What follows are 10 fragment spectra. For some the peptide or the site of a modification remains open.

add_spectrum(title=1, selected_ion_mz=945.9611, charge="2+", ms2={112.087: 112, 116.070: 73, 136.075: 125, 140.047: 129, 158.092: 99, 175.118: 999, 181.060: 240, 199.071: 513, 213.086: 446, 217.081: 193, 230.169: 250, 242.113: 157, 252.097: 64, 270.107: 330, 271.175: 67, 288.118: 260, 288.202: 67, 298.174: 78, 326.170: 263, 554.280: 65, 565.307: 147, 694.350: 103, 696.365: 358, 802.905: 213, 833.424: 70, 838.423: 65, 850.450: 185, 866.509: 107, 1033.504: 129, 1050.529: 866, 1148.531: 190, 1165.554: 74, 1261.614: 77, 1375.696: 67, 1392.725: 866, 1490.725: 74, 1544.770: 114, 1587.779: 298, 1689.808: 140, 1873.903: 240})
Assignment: (ac)-SSAPDLLDAERENYLR - secure
Explained peaks: 112.087 (immonium R-NH3), 136.075 (immonium Y), 158.092 (y1-NH3), 175.118 (y1), 199.071 (b2-H2O), 213.086 (internal-PD), 217.081 (b2), 270.107 (b3-H2O), 271.175 (y2-NH3), 288.118 (b3), 288.202 (y2), 326.170 (internal-PDL), 554.280 (internal-PDLLD), 565.307 (y4), 694.350 (y5), 696.365 (y11²⁺), 833.424 (y6-NH3), 850.450 (y6), 1033.504 (y8-NH3), 1050.529 (y8), 1148.531 (y9-NH3), 1165.554 (y9), 1261.614 (y10-NH3)

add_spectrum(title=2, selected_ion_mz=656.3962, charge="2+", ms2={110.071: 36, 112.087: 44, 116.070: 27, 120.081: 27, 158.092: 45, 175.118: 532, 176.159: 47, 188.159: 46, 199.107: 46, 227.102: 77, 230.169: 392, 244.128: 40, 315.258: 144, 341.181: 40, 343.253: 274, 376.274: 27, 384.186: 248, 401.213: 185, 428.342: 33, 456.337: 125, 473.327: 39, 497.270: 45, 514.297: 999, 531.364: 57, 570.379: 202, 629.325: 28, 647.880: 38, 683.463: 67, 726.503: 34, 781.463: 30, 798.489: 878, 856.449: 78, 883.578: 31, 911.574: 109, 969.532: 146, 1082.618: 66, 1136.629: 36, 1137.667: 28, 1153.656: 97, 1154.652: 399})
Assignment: (tmt)-LLNIDIPER - secure
Explained peaks: 112.087 (immonium R-NH3), 158.092 (y1-NH3), 175.118 (y1), 199.107 (internal-PE-CO), 227.102 (internal-PE), 230.169 (intact tag), 315.258 (a1), 343.253 (b1), 384.186 (y3-NH3), 401.213 (y3), 428.342 (a2), 456.337 (b2), 497.270 (y4-NH3), 514.297 (y4), 570.379 (b3), 629.325 (y5), 647.880 (p-NH3²⁺), 683.463 (b4), 781.463 (b5-NH3), 798.489 (b5), 856.449 (y7), 883.578 (a6), 911.574 (b6), 969.532 (y8), 1137.667 (b8)

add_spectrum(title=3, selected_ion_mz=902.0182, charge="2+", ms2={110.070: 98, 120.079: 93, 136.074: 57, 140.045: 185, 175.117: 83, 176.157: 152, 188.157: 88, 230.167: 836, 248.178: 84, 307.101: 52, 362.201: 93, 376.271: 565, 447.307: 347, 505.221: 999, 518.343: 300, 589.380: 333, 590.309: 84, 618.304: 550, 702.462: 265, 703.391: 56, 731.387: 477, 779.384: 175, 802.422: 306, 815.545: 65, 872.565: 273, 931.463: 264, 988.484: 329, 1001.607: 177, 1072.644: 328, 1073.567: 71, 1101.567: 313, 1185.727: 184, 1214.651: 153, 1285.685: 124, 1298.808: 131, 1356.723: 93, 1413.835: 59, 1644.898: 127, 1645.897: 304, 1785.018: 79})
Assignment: (tmt)-C(cam)DIIAEGIIAAAK(tmt) - secure
Explained peaks: 230.167 (intact tag), 362.201 (a1), 376.271 (y1), 447.307 (y2), 505.221 (b2), 518.343 (y3), 589.380 (y4), 590.309 (a3), 618.304 (b3), 702.462 (y5), 703.391 (a4), 731.387 (b4), 802.422 (b5), 815.545 (y6), 872.565 (y7), 931.463 (b6), 988.484 (b7), 1001.607 (y8), 1072.644 (y9), 1073.567 (a8), 1101.567 (b8), 1185.727 (y10), 1214.651 (b9), 1285.685 (b10), 1298.808 (y11), 1356.723 (b11), 1413.835 (y12)

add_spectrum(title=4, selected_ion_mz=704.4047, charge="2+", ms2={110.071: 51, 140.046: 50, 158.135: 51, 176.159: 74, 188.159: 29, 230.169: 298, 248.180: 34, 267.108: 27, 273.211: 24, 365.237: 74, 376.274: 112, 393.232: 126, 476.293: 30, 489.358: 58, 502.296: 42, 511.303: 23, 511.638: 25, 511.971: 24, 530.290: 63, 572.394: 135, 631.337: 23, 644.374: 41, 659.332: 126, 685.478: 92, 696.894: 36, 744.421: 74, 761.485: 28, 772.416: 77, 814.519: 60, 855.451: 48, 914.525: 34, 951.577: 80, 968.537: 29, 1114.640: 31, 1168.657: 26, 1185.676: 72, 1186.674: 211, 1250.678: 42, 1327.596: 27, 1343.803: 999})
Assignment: (tmt)-YHEIM(ox)IK(tmt) - secure
Explained peaks: 110.071 (immonium H), 230.169 (intact tag), 365.237 (a1), 376.274 (y1), 393.232 (b1), 489.358 (y2), 502.296 (a2), 530.290 (b2), 572.394 (y3-CH4SO), 631.337 (a3), 659.332 (b3), 685.478 (y4-CH4SO), 744.421 (a4), 772.416 (b4), 814.519 (y5-CH4SO), 855.451 (b5-CH4SO), 951.577 (y6-CH4SO), 968.537 (b6-CH4SO)

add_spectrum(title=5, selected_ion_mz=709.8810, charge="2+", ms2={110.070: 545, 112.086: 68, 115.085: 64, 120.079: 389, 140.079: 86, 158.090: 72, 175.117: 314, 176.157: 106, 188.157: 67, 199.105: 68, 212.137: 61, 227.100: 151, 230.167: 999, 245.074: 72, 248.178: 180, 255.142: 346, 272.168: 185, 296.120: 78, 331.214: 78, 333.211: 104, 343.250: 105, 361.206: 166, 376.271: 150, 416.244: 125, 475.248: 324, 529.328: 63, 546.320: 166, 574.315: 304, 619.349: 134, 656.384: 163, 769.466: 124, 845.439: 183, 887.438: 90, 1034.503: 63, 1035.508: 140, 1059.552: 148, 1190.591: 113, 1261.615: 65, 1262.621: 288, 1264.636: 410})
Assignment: (tmt)-MNVPESFLPR - secure
Explained peaks: 112.086 (immonium R-NH3), 120.079 (immonium F), 158.090 (y1-NH3), 175.117 (y1), 230.167 (intact tag), 255.142 (y2-NH3), 272.168 (y2), 333.211 (a1), 361.206 (b1), 475.248 (b2), 546.320 (a3), 574.315 (b3), 619.349 (y5), 845.439 (y7), 887.438 (b6), 1034.503 (b7)

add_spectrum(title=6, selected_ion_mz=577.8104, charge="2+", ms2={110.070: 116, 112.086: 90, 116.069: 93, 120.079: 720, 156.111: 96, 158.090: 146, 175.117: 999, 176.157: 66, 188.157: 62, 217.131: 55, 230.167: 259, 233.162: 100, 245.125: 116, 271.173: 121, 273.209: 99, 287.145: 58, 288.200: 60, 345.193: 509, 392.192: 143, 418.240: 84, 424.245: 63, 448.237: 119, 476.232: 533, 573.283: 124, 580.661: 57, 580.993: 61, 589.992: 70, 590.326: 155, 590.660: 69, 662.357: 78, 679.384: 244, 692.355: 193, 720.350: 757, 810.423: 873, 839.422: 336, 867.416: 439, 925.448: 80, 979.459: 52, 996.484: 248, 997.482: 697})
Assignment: (tmt)-DMPFFIR - secure
Explained peaks: 112.086 (immonium R-NH3), 120.079 (immonium F), 158.090 (y1-NH3), 175.117 (y1), 217.131 (internal-PF-CO), 230.167 (intact tag), 245.125 (internal-PF), 271.173 (y2-NH3), 288.200 (y2), 345.193 (b1), 392.192 (internal-PFF), 418.240 (y3-NH3), 448.237 (a2), 476.232 (b2), 573.283 (b3), 662.357 (y5-NH3), 679.384 (y5), 692.355 (a4), 720.350 (b4), 810.423 (y6), 839.422 (a5), 867.416 (b5)

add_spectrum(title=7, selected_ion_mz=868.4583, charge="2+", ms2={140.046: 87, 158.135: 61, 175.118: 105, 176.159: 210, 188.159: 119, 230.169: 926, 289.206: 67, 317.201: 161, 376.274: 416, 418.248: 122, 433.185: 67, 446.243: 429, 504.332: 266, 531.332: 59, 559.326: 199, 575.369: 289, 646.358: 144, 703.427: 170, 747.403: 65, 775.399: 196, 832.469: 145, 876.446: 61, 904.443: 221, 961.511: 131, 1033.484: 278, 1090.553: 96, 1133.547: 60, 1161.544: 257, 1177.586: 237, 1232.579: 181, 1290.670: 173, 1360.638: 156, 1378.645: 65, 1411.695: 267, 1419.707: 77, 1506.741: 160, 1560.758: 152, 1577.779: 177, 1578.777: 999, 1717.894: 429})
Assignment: (tmt)-SELSEEEQAQK(tmt) - secure
Explained peaks: 230.169 (intact tag), 289.206 (a1), 317.201 (b1), 376.274 (y1), 418.248 (a2), 446.243 (b2), 504.332 (y2), 531.332 (a3), 559.326 (b3), 575.369 (y3), 646.358 (b4), 703.427 (y4), 747.403 (a5), 775.399 (b5), 832.469 (y5), 876.446 (a6), 904.443 (b6), 961.511 (y6), 1033.484 (b7), 1090.553 (y7), 1133.547 (a8), 1161.544 (b8), 1177.586 (y8), 1232.579 (b9), 1290.670 (y9), 1360.638 (b10), 1419.707 (y10)

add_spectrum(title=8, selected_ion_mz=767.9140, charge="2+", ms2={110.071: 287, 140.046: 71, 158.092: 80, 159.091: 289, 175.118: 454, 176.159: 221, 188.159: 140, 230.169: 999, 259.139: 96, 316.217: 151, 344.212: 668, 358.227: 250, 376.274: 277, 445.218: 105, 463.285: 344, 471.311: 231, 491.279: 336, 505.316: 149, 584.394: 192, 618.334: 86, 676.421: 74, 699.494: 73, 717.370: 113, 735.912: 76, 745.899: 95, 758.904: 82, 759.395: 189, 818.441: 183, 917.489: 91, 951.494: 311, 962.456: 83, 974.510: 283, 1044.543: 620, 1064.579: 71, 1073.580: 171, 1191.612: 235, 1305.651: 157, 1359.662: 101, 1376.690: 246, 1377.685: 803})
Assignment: (tmt)-NFPETVGVWTR - secure
Explained peaks: 158.092 (y1-NH3), 159.091 (immonium W), 175.118 (y1), 230.169 (intact tag), 259.139 (y2-NH3), 316.217 (a1), 344.212 (b1), 445.218 (y3-NH3), 463.285 (a2), 491.279 (b2), 618.334 (y5), 717.370 (b4), 758.904 (p-H2O²⁺), 759.395 (p-NH3²⁺), 917.489 (b6), 974.510 (b7), 1044.543 (y9), 1073.580 (b8), 1191.612 (y10)

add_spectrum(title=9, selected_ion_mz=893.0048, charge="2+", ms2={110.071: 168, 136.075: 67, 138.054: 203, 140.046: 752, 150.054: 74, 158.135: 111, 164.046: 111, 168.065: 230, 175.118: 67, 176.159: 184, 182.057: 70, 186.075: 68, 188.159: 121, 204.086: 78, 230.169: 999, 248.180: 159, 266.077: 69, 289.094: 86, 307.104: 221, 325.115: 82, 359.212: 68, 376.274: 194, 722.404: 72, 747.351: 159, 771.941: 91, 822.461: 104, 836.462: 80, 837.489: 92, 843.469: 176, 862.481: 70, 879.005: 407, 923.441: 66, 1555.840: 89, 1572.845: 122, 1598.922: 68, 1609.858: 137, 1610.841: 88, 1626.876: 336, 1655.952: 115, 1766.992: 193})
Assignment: (tmt)-VSATYVDLETTK(tmt) - uncertain or (tmt)-EQLIEELRQELR - outside chance
Explained peaks under the best match: 136.075 (immonium Y), 230.169 (intact tag), 376.274 (y1)

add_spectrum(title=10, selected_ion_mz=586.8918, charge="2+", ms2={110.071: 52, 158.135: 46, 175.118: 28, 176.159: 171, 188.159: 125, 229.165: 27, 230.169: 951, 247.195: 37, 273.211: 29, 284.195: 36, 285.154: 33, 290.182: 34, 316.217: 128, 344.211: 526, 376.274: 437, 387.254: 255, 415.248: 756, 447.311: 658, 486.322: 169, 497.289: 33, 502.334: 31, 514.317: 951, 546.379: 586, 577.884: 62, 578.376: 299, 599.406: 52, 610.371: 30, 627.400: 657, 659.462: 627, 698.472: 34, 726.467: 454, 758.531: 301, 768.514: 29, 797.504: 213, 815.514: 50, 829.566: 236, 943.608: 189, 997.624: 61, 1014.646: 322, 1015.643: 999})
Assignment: (tmt)-NAVIVAK(tmt) - secure
Explained peaks: 230.169 (intact tag), 284.195 (internal-AVI), 316.217 (a1), 344.211 (b1), 376.274 (y1), 387.254 (a2), 415.248 (b2), 447.311 (y2), 486.322 (a3), 497.289 (b3-NH3), 514.317 (b3), 546.379 (y3), 577.884 (p-H2O²⁺), 578.376 (p-NH3²⁺), 599.406 (a4), 610.371 (b4-NH3), 627.400 (b4), 659.462 (y4), 698.472 (a5), 726.467 (b5), 758.531 (y5), 797.504 (b6), 829.566 (y6)

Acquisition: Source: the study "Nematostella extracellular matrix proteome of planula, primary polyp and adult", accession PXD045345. The sample comes from Nematostella vectensis. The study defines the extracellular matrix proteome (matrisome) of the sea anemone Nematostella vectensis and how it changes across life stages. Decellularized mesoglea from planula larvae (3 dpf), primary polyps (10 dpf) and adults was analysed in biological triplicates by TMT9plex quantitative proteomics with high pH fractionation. The proteins were cleaved with trypsin. MS instrument: Q Exactive.